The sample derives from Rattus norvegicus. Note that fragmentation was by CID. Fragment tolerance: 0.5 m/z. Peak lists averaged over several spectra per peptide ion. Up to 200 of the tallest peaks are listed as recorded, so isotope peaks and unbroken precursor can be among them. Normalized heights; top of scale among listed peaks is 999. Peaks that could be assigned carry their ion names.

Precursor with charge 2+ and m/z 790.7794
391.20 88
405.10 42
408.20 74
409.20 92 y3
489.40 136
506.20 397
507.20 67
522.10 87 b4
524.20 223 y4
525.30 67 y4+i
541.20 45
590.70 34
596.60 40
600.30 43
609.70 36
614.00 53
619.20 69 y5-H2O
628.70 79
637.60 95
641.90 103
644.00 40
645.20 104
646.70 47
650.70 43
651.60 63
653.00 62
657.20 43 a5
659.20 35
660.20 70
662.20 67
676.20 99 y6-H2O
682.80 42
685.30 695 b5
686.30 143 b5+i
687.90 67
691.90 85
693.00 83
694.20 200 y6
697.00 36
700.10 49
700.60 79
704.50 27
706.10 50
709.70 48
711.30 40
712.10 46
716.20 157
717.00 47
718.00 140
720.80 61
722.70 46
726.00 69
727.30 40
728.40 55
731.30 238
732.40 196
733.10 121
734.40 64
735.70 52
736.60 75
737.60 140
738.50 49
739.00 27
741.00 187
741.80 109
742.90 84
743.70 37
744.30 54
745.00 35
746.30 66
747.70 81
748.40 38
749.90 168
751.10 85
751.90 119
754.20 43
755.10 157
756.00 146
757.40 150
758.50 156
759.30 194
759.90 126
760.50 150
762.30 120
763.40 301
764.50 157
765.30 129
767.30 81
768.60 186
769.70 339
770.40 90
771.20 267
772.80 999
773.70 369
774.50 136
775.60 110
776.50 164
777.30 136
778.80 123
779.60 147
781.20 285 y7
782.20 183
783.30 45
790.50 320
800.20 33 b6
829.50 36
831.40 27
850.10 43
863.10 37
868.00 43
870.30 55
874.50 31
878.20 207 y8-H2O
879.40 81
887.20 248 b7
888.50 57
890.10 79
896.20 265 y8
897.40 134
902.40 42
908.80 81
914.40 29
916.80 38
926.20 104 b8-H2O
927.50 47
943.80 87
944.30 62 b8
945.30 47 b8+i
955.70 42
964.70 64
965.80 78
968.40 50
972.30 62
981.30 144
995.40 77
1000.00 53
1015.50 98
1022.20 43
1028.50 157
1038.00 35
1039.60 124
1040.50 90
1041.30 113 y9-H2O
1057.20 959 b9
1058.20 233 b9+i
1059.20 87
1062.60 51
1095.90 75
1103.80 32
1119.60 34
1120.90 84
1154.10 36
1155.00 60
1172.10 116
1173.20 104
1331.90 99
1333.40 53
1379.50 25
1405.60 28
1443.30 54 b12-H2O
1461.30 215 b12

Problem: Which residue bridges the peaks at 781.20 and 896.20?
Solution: gap=115.00; residue=aspartate (D); residue mass=115.03

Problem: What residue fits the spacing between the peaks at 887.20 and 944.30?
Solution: It works out to 57.10, which fits glycine (G) (residue mass 57.02).

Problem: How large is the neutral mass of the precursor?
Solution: Neutral mass: 1579.544 Da; formula: (m/z − 1.00728) × 2.

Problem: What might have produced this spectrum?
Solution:
1) C(pyrocam)YTNYDSGLDC(cam)ET [0.99]

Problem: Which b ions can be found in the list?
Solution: b4, b5, b6, b7, b8, b9 and b12.

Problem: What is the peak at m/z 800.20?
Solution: The ion b6 accounts for m/z 800.20: the first 6 residues (CYTNYD), charge 1+.

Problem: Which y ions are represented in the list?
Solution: y3, y4, y6, y7 and y8.